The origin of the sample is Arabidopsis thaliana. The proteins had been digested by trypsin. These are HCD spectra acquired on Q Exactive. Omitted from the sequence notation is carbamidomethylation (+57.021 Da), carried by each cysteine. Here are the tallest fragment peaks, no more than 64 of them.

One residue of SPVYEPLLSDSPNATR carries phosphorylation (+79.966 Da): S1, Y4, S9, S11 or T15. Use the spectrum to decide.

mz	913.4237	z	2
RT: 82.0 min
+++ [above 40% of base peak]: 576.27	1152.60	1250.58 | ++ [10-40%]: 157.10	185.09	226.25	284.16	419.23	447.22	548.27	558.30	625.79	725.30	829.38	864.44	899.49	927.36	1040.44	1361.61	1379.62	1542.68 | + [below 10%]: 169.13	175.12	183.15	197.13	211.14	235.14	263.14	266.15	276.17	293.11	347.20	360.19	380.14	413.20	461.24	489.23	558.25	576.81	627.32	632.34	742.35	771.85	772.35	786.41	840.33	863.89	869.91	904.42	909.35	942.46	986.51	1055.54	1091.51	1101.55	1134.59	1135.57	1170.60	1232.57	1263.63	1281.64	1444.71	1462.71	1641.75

On the basis of y6 at 725.30, y7 at 840.33 and b10 at 1101.55, the site that fits is S11, not S9. Fits S11, not T15: y2 at 276.17, y3 at 347.20 and y5 at 558.30. Looking at b4 at 447.22, b5 at 576.27 and y11 at 1250.58, the match is with S11, not with Y4. The site of modification is S11; the peptide is SPVYEPLLSDS[+79.9663]PNATR.

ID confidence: high
Matched peaks:
  1250.58 y11
  576.27 b5
  1152.60 y11-H3PO4
  284.16 b3
  558.30 y5
  447.22 b4
  927.36 y8
  185.09 b2
  1542.68 y13
  625.79 y11++
  1361.61 y12-H2O
  864.44 prec-H3PO4++
  1040.44 y9
  548.27 a5
  419.23 a4
  725.30 y6
  157.10 a2
  1379.62 y12
  829.38 y8-H3PO4
  899.49 b8
  1444.71 y13-H3PO4
  1281.64 y12-H3PO4
  266.15 b3-H2O
  1232.57 y11-H2O
  904.42 prec-H2O++
  489.23 internal-PVYE
  558.25 b5-H2O
  293.11 internal-YE
  786.41 b7
  175.12 y1
  169.13 internal-PV-CO
  360.19 internal-PVY
  942.46 y9-H3PO4
  197.13 internal-PV
  840.33 y7
  1641.75 y14
  263.14 internal-VY
  627.32 y6-H3PO4
  742.35 y7-H3PO4
  576.81 y11-H3PO4++
  276.17 y2
  772.35 y13++ M+1
  183.15 internal-PL-CO
  235.14 internal-VY-CO
  211.14 internal-PL
  1101.55 b10
  909.35 y8-H2O
  869.91 y15++
  771.85 y13++
  347.20 y3
  1055.54 y10-H3PO4
  461.24 y4